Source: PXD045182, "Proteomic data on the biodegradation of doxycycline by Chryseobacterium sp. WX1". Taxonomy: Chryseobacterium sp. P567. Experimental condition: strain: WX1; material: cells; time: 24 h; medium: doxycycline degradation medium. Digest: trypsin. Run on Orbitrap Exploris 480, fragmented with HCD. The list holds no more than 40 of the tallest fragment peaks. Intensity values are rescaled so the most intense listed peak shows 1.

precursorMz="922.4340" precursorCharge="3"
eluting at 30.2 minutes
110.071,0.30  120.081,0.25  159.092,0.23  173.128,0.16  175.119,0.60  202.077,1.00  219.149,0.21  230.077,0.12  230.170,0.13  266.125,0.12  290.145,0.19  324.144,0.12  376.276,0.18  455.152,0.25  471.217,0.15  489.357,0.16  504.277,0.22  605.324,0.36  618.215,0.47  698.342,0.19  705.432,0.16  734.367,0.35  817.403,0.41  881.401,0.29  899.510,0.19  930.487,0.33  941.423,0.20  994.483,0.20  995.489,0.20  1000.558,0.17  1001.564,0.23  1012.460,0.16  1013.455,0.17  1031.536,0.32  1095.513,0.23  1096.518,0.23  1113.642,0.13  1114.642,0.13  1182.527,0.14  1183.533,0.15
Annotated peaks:
| m/z | ion |
|---|---|
| 175.119 | y1 +R |
| 290.145 | y2 +D |
| 504.277 | y4 +TL |
| 605.324 | y5 +T |
| 734.367 | y6 +E |
| 881.401 | y7 +M[+15.9949] |
| 994.483 | y8 +L |
| 698.342 | b5 |
| 941.423 | b7 +QD |
| 471.217 | b7(2+) |
| 1012.460 | b8 +A |
| 817.403 | y7-64 |
| 930.487 | y8-64 |
| 1031.536 | y9-64 |
| 1182.527 | b10-18 |
| 219.149 | a2 |
| 230.077 | internal-ND |
| 266.125 | internal-HQ |
| 324.144 | internal-WH |
| 110.071 | immonium H |
| 120.081 | immonium F |
| 159.092 | immonium W |
| 995.489 | y8+i |
| 1013.455 | b8+i |
| 1183.533 | b10-18+i |
Best match: VFWHQQDATSLNDQTLM[+15.9949]ETTLDR, 0.99
Modifications: oxidation on M17; Chemical formula: C118H181N33O42S; Mass error: +1.4 ppm; Share of listed intensity explained: 61%; Cleavages seen: 10 of 22; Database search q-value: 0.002; Measured neutral mass: 2764.280 Da; Order not shown by the fragments: V1-Q5, Q6-D7, T9-T15, T20-L21